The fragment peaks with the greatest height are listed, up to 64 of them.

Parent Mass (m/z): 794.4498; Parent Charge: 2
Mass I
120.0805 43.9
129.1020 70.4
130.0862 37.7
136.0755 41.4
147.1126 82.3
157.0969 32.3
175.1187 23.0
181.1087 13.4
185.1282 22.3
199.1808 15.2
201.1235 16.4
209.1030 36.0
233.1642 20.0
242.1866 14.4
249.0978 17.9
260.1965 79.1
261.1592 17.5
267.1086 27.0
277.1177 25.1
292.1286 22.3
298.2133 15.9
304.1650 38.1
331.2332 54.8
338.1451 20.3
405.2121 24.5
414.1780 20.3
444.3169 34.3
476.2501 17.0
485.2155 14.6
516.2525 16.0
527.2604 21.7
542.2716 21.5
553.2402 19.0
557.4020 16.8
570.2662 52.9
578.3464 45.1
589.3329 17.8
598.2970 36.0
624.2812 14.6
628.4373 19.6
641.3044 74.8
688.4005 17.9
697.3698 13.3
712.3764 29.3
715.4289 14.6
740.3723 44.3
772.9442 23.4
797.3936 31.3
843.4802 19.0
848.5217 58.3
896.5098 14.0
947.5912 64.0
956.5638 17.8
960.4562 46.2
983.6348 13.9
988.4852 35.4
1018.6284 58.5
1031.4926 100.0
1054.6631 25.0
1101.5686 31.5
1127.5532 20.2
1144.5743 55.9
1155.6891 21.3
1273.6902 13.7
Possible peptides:
1. (carb)-LFEHAVGYALLALK - 99%
Mods: carbamylation on the N-terminus; Chemical formula: C76H118N18O19; Explained intensity: 76%; Bond coverage: 13 of 13; From protein: Nucleolar protein 56 (NOP56, O00567); Protein positions: 7-20; Species: Homo sapiens; Observed mass: 1586.885 Da
Assignments:
* 120.0805 = immonium F
* 129.1020 = a1
* 130.0862 = y1-NH3
* 136.0755 = immonium Y
* 147.1126 = y1
* 157.0969 = b1
* 181.1087 = internal-HA-CO
* 185.1282 = internal-AL
* 209.1030 = internal-HA
* 242.1866 = y2-H2O
* 249.0978 = internal-EH-H2O
* 260.1965 = y2
* 267.1086 = internal-EH
* 277.1177 = internal-FE
* 292.1286 = internal-GYA
* 298.2133 = internal-ALL
* 304.1650 = b2
* 331.2332 = y3
* 338.1451 = internal-EHA
* 405.2121 = a3
* 414.1780 = internal-FEH
* 444.3169 = y4
* 485.2155 = internal-FEHA
* 516.2525 = b9++
* 542.2716 = a4
* 557.4020 = y5
* 570.2662 = b4
* 578.3464 = y11++
* 628.4373 = y6
* 641.3044 = b5
* 712.3764 = a6
* 740.3723 = b6
* 797.3936 = b7
* 848.5217 = y8
* 947.5912 = y9
* 960.4562 = b8
* 1018.6284 = y10
* 1031.4926 = b9
* 1144.5743 = b10
* 1155.6891 = y11

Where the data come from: The analysed material came from Homo sapiens. Sample details: clinical group: histologically normal; time: adult; material: monocytes; extract: basic reversed-phase peptide fractionation; method: basic reversed-phase fractionation, LTQ Orbitrap Elite; fraction: 06. Fragmentation type: HCD.